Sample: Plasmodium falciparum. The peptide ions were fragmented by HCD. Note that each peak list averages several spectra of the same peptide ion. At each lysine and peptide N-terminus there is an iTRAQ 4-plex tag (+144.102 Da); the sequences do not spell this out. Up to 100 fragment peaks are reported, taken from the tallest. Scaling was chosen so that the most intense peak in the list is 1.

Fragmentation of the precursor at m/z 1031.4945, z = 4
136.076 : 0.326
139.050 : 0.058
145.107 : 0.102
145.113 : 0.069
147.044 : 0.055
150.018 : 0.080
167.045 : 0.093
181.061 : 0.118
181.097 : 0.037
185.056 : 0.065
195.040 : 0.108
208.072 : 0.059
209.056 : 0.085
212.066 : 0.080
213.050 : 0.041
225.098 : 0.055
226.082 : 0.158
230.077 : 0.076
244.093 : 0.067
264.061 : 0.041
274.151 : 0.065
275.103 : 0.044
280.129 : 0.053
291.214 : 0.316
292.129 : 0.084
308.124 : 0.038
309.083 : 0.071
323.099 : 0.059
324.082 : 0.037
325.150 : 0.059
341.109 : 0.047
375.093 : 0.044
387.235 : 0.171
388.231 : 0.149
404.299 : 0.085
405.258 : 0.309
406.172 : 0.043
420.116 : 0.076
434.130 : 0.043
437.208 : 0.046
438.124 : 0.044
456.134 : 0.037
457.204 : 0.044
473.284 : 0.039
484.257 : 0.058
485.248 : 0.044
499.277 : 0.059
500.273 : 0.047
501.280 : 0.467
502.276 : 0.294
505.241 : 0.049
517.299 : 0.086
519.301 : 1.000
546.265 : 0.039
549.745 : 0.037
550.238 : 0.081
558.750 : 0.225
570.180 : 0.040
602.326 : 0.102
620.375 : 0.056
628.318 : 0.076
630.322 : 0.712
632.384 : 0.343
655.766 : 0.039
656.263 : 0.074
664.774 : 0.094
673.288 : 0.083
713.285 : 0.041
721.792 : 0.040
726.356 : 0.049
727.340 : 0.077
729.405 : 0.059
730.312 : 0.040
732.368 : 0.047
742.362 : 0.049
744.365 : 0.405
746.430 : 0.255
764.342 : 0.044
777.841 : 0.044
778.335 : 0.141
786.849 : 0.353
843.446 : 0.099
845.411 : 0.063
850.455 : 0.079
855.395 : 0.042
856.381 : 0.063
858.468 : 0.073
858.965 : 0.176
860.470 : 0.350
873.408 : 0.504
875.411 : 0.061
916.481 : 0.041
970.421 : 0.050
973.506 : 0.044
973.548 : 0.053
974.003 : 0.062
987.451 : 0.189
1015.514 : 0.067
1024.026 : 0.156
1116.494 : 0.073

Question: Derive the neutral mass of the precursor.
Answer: 4121.949 Da, obtained as 4 × (m/z − 1.00728).

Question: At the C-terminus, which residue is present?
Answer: Lysine, K.

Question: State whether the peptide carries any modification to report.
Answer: Negative.

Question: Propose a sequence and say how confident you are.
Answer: ELNENENENDNIYQNVTNDKENNNLNNINNK
How sure: almost certain

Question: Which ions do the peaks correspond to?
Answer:
imm(Y)	136.076
whole tag	145.107
internal NE-H2O	226.082
internal ND	230.077
internal NE	244.093
b1	274.151
y1	291.214
internal YQ	292.129
b2	387.235
y2-NH3	388.231
y2	405.258
internal YQN	406.172
internal NDNI	457.204
a3	473.284
b3-NH3	484.257
b3	501.280
y3-NH3	502.276
internal YQNV	505.241
y3	519.301
a4	602.326
b4	630.322
y4	632.384
b5-H2O	726.356
b5-NH3	727.340
y5-NH3	729.405
b5	744.365
y5	746.430
y6-NH3	843.446
a6	845.411
y12-NH3²⁺	850.455
b6-H2O	855.395
b6-NH3	856.381
y12²⁺	858.965
y6	860.470
b6	873.408
y13²⁺	916.481
b7-NH3	970.421
y14²⁺	973.506
y7	973.548
y14²⁺ iso1	974.003
b7	987.451
y15-NH3²⁺	1015.514
y15²⁺	1024.026
b8	1116.494